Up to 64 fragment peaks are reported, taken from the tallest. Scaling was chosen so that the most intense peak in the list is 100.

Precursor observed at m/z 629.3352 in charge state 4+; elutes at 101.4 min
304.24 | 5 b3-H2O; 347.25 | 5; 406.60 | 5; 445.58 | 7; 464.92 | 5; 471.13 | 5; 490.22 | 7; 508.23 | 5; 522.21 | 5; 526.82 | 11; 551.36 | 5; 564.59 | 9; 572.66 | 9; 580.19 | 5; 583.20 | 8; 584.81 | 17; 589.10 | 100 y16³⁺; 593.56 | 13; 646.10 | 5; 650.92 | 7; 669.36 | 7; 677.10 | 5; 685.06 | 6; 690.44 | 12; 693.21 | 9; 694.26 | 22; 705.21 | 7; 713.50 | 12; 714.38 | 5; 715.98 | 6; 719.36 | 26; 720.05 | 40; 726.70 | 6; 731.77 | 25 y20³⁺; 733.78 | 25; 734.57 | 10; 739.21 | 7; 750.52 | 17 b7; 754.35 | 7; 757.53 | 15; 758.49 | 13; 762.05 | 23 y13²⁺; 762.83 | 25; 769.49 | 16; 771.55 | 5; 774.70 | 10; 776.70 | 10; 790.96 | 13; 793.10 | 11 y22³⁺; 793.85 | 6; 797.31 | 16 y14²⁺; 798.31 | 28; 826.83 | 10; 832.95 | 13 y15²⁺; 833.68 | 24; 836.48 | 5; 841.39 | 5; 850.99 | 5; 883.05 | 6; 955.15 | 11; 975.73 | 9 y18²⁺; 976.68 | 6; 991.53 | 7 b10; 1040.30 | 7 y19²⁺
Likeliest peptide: HALLEADVAAHQDRIDGITIQAR via the M+1 peak (0.60) / HALLEADVAAHQDRIDGITIQ[+0.9840]AR (0.15) / HALLEADVAAHQ[+0.9840]DRIDGITIQAR (0.10)
Protein match: Spectrin alpha chain, non-erythrocytic 1 (SPTAN1, A0A3Q1N827); Protein's organism: Bos taurus

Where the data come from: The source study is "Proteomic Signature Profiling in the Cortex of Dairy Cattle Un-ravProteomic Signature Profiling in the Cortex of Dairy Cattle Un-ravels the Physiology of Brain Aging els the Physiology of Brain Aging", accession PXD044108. Organism(s): Bos taurus. The digestion used trypsin. Acquisition: CID on LTQ Orbitrap. MS2 resolution: low (0.5 m/z tolerance).